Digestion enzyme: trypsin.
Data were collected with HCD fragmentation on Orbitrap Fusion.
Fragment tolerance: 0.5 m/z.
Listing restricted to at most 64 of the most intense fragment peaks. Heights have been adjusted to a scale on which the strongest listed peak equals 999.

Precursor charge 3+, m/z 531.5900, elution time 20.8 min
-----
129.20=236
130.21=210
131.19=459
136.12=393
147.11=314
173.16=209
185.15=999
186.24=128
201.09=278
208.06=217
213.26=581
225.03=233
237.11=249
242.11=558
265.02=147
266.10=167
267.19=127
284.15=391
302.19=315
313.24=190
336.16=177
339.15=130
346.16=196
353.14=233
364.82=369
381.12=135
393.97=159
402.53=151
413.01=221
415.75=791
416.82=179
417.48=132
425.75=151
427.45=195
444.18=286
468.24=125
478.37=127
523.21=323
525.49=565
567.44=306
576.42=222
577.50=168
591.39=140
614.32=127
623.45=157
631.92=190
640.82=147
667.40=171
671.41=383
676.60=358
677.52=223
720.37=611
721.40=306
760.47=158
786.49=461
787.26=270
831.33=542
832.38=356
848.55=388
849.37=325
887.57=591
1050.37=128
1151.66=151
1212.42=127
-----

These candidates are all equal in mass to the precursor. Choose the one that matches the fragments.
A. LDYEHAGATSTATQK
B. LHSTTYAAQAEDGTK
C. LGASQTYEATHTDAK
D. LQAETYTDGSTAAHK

Result: D, LQAETYTDGSTAAHK. The b and y ions that match come to 6 for A, 4 for B, 4 for C and 19 for D.

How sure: firm
Fragment assignments: 887.57 y9 | 242.11 b2 | 786.49 y8 | 136.12 immonium Y | 284.15 y2 | 671.41 y7 | 676.60 y13++ | 147.11 y1 | 444.18 y9++ | 129.20 y1-H2O | 576.42 y11++ | 313.24 b3 | 631.92 y12-H2O++ | 336.16 y7++ | 667.40 y13-H2O++ | 266.10 y2-H2O | 393.97 y8++ | 1151.66 y11 | 640.82 y12++ | 1050.37 y10 | 614.32 y6